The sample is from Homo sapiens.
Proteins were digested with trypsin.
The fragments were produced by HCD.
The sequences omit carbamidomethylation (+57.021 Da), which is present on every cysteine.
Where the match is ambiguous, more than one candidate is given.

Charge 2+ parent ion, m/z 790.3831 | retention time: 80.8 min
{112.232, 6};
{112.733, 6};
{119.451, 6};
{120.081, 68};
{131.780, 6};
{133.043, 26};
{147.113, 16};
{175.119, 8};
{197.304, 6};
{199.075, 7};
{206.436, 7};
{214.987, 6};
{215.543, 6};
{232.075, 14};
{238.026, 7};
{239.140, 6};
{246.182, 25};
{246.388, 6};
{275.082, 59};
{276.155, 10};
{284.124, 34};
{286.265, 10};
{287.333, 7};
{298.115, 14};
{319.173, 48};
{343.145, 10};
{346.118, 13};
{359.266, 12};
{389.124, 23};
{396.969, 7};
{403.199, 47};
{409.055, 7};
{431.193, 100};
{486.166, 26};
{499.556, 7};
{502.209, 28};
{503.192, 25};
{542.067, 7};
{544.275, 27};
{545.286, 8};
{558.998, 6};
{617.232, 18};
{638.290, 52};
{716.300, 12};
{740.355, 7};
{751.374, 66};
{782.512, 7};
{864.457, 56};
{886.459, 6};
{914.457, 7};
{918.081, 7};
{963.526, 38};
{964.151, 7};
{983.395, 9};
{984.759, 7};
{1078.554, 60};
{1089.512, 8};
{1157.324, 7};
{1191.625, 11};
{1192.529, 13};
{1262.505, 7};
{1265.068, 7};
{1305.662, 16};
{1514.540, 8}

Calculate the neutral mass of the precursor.
By the relation M = (m/z − 1.00728) × 2, M is 1578.752 Da.

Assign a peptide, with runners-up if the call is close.
[+43.0058]-ACNLDVILGFDGSR [very strong]

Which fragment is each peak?
120.08 F immonium
751.37 y7
1078.55 y10
275.08 b2
864.46 y8
638.29 y6
319.17 y3
963.53 y9
502.21 b4
133.04 C(cam) immonium
503.19 internal CNLD
389.12 b3
617.23 b5
716.30 b6
175.12 y1

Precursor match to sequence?
The deviation from the calculated m/z of 790.3803 is +3.5 ppm.

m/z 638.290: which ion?
m/z 638.290 is y6: the last 6 residues (GFDGSR), charge 1+.

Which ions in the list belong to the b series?
b2, b3, b4, b5 and b6.